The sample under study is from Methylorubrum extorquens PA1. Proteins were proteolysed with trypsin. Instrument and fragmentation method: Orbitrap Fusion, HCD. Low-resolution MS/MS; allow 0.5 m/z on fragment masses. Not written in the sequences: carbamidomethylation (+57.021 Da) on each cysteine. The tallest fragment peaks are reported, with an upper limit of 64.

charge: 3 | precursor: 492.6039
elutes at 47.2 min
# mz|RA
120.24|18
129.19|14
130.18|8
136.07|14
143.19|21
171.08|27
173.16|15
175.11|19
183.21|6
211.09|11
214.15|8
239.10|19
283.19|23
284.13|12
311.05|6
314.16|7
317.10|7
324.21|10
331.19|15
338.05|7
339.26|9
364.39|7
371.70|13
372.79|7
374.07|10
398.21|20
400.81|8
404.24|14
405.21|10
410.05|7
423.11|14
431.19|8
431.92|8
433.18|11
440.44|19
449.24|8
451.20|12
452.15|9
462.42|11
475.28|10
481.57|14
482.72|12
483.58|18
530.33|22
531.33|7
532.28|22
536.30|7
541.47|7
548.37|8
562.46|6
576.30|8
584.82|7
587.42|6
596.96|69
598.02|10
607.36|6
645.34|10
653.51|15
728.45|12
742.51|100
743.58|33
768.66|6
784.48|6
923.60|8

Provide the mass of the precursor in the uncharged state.
1474.790 Da. Working: subtract the proton mass 1.00728 from the m/z, then multiply by 3.

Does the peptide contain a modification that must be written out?
Negative.

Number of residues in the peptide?
Peptide length = 15 residues.

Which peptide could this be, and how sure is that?
1) GLLPDTHPLSAGAAR, almost certain

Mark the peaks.
b2 = 171.08 | y1 = 175.11 | y7-H2O++ = 314.16 | y3 = 317.10 | y8++ = 371.70 | y4 = 374.07 | y9++ = 440.44 | y6 = 532.28 | y11++ = 548.37 | y12++ = 596.96 | y7 = 645.34 | y13++ = 653.51 | y8 = 742.51 | y8 M+1 = 743.58

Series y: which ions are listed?
y1, y3, y4, y6, y7, y8, y9, y11, y12 and y13.

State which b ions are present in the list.
b2.

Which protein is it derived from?
Oxalyl-CoA decarboxylase (oxc, A0AAX3WLK0), residues 266 to 280; number of other genes with the same peptide: 1.

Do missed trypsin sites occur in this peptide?
No, none.